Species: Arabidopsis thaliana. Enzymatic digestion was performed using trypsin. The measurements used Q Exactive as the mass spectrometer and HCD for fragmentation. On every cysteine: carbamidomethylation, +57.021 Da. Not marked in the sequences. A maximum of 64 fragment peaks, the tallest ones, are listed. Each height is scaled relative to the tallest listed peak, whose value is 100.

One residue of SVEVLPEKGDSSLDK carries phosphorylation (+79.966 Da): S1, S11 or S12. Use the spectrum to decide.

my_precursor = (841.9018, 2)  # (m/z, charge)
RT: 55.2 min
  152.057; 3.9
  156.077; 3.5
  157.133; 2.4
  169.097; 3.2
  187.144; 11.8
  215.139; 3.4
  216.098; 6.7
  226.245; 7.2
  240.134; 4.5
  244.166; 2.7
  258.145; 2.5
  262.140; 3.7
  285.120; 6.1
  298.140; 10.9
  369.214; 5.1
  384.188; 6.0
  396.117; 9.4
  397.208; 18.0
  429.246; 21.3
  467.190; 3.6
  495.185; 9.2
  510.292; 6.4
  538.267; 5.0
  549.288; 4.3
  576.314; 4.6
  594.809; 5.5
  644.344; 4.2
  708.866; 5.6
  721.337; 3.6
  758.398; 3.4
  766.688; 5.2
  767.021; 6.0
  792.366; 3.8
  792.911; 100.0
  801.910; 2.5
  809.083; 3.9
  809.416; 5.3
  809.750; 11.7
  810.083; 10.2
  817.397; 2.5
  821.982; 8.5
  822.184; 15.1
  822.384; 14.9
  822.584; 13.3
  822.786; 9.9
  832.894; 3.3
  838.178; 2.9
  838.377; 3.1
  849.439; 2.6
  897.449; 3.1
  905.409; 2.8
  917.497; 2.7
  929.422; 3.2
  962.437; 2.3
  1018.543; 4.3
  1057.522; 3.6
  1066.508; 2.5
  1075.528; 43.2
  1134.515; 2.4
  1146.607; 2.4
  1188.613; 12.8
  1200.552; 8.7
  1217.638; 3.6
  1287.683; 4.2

Ion(s) b(3) at 396.117, y(10) at 1075.528 and y(11) at 1188.613: match for S1, no match for S11. b(3) at 396.117, y(10) at 1075.528 and y(11) at 1188.613 can be explained by S1 but not by S12. Site assignment: S1 (S(ph)VEVLPEKGDSSLDK).

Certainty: almost certain, 99%
Matched peaks: 169.10 = b(2)-H3PO4; 240.13 = int EK-H2O; 258.15 = int EK; 262.14 = y(2); 298.14 = b(3)-H3PO4; 396.12 = b(3); 397.21 = b(4)-H3PO4; 467.19 = a(4); 495.19 = b(4); 510.29 = b(5)-H3PO4; 538.27 = y(10)^2; 549.29 = y(5); 594.81 = y(11)^2; 644.34 = y(12)^2; 708.87 = y(13)^2; 721.34 = y(7); 758.40 = y(14)^2; 792.91 = p-H3PO4^2; 832.89 = p-H2O^2; 849.44 = y(8); 1057.52 = y(10)-H2O; 1075.53 = y(10); 1134.52 = b(10); 1188.61 = y(11); 1287.68 = y(12)